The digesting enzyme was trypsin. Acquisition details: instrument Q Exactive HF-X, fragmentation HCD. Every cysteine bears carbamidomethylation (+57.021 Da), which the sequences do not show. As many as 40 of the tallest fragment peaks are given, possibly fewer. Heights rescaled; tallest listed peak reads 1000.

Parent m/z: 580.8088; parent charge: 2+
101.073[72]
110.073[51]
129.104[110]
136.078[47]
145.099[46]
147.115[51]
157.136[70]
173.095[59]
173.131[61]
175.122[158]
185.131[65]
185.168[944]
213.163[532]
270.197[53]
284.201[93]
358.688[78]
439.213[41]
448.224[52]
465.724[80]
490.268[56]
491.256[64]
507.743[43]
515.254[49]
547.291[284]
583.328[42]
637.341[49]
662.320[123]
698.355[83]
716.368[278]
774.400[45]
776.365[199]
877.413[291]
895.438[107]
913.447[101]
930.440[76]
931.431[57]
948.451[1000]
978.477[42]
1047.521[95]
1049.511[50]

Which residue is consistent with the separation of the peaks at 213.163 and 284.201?
Gap of 71.038 observed, consistent with residue mass 71.037 for alanine (A).

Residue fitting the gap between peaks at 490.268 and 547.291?
The gap amounts to 57.023; the matching residue is glycine (G) at residue mass 57.021.

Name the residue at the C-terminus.
Arginine, i.e. R.

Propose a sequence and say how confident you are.
IVATNDGSLDR
How sure: 99%
Close rivals: none

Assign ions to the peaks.
  145.099 internal-AT-CO
  173.095 internal-AT
  175.122 y1
  185.168 a2
  213.163 b2
  284.201 b3
  439.213 y8^2
  465.724 y9-H2O^2
  490.268 y4
  515.254 y10-H2O^2
  547.291 y5
  662.320 y6
  776.365 y7
  877.413 y8
  930.440 y9-H2O
  931.431 y9-NH3
  948.451 y9
  1047.521 y10